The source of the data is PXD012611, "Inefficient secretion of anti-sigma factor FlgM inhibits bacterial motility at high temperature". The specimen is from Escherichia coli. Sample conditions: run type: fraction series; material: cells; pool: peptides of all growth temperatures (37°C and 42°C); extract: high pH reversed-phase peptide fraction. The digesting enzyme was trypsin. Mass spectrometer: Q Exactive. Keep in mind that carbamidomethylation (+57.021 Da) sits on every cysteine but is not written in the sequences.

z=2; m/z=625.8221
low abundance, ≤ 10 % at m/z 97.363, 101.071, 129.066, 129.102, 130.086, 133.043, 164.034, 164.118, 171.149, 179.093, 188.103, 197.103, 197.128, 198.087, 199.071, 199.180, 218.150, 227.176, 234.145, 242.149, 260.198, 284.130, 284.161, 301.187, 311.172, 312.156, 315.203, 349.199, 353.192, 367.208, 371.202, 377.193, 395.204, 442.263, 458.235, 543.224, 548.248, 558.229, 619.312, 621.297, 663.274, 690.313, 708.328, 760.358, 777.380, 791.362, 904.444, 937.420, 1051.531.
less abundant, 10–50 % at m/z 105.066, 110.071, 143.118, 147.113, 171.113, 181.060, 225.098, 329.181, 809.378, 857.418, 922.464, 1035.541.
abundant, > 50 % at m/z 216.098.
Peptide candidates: {"SQLITSYSHSK": "99%"}
Modified residues: none
Elemental formula: C54H87N15O19
Error: -0.5 ppm
Share of listed intensity explained: 68%
Cleavages seen: 9 of 10
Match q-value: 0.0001
Observed mass: 1249.630 Da
Fragment assignments: 147.113: y1+ +K, 234.145: y2+ +S, 371.202: y3+ +H, 458.235: y4+ +S, 621.297: y5+ +Y, 708.328: y6+ +S, 809.378: y7+ +T, 922.464: y8+ +I, 1035.541: y9+ +L, 216.098: b2+ +SQ, 329.181: b3+ +L, 442.263: b4+ +I, 129.102: y1-H2O+, 130.086: y1-NH3+, 353.192: y3-H2O+, 690.313: y6-H2O+, 791.362: y7-H2O+, 904.444: y8-H2O+, 198.087: b2-H2O+, 199.071: b2-NH3+, 311.172: b3-H2O+, 312.156: b3-NH3+, 188.103: a2+, 301.187: a3+, 197.103: internal SH-CO, 199.180: internal LI-CO, 225.098: internal SH, 227.176: internal LI, 242.149: internal QL, 101.071: immonium Q, 110.071: immonium H